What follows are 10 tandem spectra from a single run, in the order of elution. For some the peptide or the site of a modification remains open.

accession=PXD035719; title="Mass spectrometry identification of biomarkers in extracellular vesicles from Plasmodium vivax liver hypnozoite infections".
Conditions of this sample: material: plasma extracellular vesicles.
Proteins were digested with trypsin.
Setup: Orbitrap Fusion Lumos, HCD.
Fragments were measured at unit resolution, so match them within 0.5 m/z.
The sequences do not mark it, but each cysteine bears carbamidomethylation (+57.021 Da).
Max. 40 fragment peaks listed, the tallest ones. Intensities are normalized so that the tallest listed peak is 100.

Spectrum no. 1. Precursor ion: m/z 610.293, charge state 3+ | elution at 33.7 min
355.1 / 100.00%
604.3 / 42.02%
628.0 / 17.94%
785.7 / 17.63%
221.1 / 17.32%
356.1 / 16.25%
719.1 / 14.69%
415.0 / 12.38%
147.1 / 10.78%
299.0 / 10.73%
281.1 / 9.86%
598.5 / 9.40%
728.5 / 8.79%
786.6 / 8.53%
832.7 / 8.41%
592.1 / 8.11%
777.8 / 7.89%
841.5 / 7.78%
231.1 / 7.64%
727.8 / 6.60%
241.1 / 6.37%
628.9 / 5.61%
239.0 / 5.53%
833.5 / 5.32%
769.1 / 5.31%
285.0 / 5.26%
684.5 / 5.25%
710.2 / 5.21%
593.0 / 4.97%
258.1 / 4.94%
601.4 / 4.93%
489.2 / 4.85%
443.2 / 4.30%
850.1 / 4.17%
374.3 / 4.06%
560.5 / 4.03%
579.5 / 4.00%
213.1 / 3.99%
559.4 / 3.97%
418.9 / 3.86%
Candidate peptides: none found
Neutral mass: 1827.857 Da

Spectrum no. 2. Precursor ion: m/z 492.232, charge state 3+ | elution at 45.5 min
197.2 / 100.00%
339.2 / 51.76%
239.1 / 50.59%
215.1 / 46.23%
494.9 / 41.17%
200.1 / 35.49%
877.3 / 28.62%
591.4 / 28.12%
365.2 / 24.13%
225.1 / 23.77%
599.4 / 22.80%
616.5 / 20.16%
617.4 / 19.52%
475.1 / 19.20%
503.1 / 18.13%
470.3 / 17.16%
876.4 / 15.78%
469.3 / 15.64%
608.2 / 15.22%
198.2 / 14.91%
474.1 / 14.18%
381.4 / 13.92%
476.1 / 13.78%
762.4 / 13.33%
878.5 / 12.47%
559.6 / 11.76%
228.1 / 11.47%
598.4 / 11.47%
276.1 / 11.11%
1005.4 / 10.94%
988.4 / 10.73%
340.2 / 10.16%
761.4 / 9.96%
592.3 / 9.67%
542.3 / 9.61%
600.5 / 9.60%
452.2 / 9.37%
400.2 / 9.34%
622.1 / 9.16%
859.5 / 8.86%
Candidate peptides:
1. EINLQ[+0.9840]DYEGHQK: possible
2. EINLQDYEGHQ[+0.9840]K: possible
The doubt is over which residue is modified.
Neutral mass: 1473.674 Da
Ions assigned (top candidate):
ion	m/z
a2	215.1
b2-H2O	225.1
b3-H2O	339.2
y6^2	381.4
b4-H2O or y4-NH3	452.2
y4	469.3
b4	470.3
b8-H2O^2	494.9
y5	598.4
b5	599.4
b5+i	600.5
y6	761.4
y7	876.4
b7	877.3
b7+i	878.5
b8-H2O or y8-NH3	988.4
y8	1005.4

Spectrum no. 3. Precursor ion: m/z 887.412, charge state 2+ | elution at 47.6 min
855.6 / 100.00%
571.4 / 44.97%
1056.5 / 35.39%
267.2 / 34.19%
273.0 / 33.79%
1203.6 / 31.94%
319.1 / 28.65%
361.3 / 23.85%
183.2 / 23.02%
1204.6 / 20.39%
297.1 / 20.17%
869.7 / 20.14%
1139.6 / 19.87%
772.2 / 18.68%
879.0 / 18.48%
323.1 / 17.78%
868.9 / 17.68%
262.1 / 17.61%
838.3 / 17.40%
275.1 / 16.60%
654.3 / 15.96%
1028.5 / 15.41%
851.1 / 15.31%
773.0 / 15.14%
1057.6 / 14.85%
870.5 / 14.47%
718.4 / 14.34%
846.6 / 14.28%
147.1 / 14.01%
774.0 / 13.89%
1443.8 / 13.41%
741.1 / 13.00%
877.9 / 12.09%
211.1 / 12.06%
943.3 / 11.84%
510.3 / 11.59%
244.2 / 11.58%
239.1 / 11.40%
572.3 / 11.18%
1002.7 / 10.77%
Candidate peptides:
1. HEQDM[+31.9898]VNGIM[+15.9949]PIVDK: probable
Modifications: dioxidation on M5 and oxidation on M10
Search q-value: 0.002
Neutral mass: 1772.809 Da
Order not shown by the fragments: H1-E2, Q3-D4, M5-V6, N7-G8, P11-I12
Ions assigned:
ion	m/z
y1	147.1
a2	239.1
y2-H2O	244.2
y2	262.1
b2	267.2
y3	361.3
b4	510.3
y5	571.4
y5+i	572.3
y6	718.4
b8	943.3
y9	1002.7
a9	1028.5
b9	1056.5
b9+i	1057.6
b10	1203.6
b10+i	1204.6

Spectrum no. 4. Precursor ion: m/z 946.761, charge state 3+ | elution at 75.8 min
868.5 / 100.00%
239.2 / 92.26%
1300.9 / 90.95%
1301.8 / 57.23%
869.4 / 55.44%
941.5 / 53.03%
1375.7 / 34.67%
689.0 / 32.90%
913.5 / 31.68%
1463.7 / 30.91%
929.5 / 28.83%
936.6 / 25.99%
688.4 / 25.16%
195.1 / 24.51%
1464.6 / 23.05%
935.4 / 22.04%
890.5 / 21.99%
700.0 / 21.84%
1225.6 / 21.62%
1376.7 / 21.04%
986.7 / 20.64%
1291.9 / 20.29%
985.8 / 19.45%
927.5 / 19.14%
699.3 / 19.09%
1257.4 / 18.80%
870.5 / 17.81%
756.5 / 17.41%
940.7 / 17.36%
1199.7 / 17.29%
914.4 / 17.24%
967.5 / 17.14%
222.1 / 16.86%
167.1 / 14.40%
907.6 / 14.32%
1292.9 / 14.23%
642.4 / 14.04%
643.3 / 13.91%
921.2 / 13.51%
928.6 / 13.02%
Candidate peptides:
1. THSDSDILTNIEDPSSHVPEFSSSSK with a sodium ion in place of a proton (+21.982 Da) (unlocalised): possible
Neutral mass: 2837.261 Da
Ions assigned:
ion	m/z
b2-NH3	222.1
b2	239.2
y6	642.4
y13^2	688.4
b7	756.5
y8	868.5
y25^3	913.5
b17-H2O^2	927.5
y17^2	935.4
b17^2	936.6
precursor-H2O^3	940.7
y9	967.5
b18^2 or y18^2	985.8
y22^2	1199.7
y23^2	1257.4
y24^2	1300.9
y13	1375.7
y13+i	1376.7
b13	1463.7
b13+i	1464.6

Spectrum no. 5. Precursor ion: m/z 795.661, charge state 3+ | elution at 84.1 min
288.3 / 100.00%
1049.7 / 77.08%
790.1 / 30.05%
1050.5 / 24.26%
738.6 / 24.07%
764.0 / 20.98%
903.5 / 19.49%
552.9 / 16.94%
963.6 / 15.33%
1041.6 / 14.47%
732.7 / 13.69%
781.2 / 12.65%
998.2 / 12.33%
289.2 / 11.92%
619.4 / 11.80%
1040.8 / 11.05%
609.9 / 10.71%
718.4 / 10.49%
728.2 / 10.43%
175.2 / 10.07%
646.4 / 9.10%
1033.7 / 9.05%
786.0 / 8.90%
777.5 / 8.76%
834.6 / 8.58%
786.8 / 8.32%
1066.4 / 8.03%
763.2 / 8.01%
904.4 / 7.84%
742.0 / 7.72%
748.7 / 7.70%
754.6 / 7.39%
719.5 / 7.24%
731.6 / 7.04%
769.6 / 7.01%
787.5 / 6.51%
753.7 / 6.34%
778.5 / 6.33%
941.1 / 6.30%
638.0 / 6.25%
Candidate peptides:
1. GDFANANNFDNTYGQVSEDLR + a calcium ion in place of two protons (+37.947 Da) (site open): possible
Neutral mass: 2383.961 Da
Ions assigned:
ion	m/z
y1	175.2
y2	288.3
b10^2	552.9
b11^2	609.9
y5	619.4
y6	718.4
b13^2	742.0
b8-NH3	787.5
precursor-H2O^3	790.1
b15^2	834.6
y8	903.5
y8+i	904.4
y16^2	941.1
y17^2	998.2
y18^2	1033.7
b19^2	1049.7
y9	1066.4

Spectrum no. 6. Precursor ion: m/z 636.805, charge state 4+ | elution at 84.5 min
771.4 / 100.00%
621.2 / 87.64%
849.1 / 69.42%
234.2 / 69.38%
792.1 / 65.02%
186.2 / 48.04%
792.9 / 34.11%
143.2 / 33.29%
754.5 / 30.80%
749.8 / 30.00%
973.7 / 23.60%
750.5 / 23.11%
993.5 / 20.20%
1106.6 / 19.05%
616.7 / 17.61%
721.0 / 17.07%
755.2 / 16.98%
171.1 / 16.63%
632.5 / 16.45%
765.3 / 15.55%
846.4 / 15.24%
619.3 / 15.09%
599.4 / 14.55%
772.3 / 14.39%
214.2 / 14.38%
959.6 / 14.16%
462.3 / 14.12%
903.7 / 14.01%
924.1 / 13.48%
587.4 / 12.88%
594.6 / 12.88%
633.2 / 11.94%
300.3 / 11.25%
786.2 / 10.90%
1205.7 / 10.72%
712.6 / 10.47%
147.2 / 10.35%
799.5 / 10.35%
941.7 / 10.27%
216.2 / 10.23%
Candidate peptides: unassigned
Neutral mass: 2543.191 Da

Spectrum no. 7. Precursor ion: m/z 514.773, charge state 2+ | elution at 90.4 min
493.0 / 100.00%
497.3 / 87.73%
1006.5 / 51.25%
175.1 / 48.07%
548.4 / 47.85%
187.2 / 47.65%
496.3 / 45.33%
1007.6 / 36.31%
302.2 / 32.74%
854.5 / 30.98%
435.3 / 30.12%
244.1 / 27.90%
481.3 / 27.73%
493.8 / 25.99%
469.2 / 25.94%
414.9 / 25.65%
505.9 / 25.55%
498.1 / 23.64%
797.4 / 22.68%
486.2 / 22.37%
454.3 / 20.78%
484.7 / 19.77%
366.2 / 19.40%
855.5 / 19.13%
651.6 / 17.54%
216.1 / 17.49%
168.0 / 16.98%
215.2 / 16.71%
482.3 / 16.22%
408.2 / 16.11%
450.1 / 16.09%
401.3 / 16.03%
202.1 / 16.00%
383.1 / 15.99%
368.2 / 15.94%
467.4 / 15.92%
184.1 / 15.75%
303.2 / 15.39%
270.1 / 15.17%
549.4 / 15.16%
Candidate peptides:
1. TLEDILFR, carrying a sodium ion in place of a proton (+21.982 Da) at an undetermined site: probable
Neutral mass: 1027.531 Da
Ions assigned:
ion	m/z
y1	175.1
a2	187.2
b2	215.2
b3	366.2
y3	435.3
b4	481.3
precursor-H2O^2	505.9
y4	548.4
y4+i	549.4
y6-NH3	797.4
b7	854.5
b7+i	855.5

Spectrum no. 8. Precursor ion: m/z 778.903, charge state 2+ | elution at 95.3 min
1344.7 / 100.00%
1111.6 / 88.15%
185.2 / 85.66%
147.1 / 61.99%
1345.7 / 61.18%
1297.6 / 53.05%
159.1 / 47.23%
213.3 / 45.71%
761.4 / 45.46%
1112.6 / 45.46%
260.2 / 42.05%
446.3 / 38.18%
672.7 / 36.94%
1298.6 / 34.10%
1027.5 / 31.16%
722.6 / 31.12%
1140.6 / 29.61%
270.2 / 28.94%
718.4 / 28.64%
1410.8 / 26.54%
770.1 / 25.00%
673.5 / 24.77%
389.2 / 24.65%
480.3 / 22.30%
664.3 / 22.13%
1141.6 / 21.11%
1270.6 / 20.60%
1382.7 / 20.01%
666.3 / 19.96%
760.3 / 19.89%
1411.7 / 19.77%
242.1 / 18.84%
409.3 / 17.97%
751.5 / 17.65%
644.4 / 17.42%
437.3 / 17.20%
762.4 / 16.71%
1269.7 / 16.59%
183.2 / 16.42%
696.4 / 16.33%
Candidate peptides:
1. LVGFIDDTVEWLK with a sodium ion in place of a proton (+21.982 Da); the site is not settled: probable
Neutral mass: 1555.791 Da
Ions assigned:
ion	m/z
y1	147.1
imm. W	159.1
a2	185.2
b2	213.3
a3 or y2-H2O	242.1
y2	260.2
b3	270.2
a4	389.2
y3	446.3
y10^2	644.4
y11^2	672.7
y5	696.4
y12^2	722.6
b7	760.3
precursor-H2O^2	770.1
y8	1027.5
b10	1111.6
b10+i	1112.6
y9	1140.6
y9+i	1141.6
y10-H2O or a11	1269.7
y10-NH3	1270.6
b11	1297.6
b11+i	1298.6
y11	1344.7
y11+i	1345.7
a12	1382.7
b12	1410.8
b12+i	1411.7

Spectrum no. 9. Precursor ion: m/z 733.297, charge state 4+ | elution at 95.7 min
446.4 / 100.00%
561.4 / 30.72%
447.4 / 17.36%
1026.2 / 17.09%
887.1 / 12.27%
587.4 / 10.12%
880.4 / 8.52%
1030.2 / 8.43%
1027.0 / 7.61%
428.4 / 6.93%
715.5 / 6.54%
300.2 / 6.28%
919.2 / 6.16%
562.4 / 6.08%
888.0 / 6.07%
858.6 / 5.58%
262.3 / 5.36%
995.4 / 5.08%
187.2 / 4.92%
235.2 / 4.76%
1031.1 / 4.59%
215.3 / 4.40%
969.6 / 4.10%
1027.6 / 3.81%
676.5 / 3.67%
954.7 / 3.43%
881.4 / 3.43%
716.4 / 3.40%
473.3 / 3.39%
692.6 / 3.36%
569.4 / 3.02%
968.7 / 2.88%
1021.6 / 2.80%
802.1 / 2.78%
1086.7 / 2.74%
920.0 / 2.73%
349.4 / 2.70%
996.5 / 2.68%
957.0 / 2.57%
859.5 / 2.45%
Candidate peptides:
1. LTYAYFIGGDAGDAFDGYDFGDDPSDK and a calcium ion in place of two protons (+37.947 Da), position not fixed by the fragments: possible
Neutral mass: 2929.159 Da
Ions assigned:
ion	m/z
a2	187.2
b2	215.3
y2	262.3
y3	349.4
y4-H2O	428.4
y4	446.4
y4+i	447.4
y5	561.4
y5+i	562.4
y6	676.5
y7-H2O	715.5
b16^2	858.6
y8	880.4
y8+i	881.4
b17^2	887.1
y9	995.4
y9+i	996.5
b19^2	1026.2
y20^2	1030.2
y21^2	1086.7

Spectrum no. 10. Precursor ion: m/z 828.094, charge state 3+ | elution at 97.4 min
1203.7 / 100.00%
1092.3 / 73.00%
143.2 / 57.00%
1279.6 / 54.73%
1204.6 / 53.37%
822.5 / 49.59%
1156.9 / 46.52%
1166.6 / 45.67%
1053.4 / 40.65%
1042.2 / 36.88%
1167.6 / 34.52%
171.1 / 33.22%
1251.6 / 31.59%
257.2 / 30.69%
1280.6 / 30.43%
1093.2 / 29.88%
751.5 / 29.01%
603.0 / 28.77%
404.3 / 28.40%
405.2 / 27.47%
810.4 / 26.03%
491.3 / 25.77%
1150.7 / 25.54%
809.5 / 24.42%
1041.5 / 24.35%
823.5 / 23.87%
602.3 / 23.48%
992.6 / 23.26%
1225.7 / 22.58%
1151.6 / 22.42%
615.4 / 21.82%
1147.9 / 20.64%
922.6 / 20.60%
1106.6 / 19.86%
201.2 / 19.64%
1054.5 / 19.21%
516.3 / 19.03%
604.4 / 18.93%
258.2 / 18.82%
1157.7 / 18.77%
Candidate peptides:
1. GIETGSEDLEILPNGLAFISSGLK plus a sodium ion in place of a proton (+21.982 Da), site not determined: probable
Neutral mass: 2481.260 Da
Ions assigned:
ion	m/z
a2	143.2
b2	171.1
b4^2	201.2
y4	404.3
y5	491.3
y12^2	602.3
y6	604.4
y7	751.5
y8	822.5
y8+i	823.5
y10	992.6
y20^2	1041.5
b10	1053.4
b10+i	1054.5
y21^2	1092.3
y11	1106.6
y22^2	1156.9
b11	1166.6
b11+i	1167.6
y12	1203.7
y12+i	1204.6
b12	1279.6
b12+i	1280.6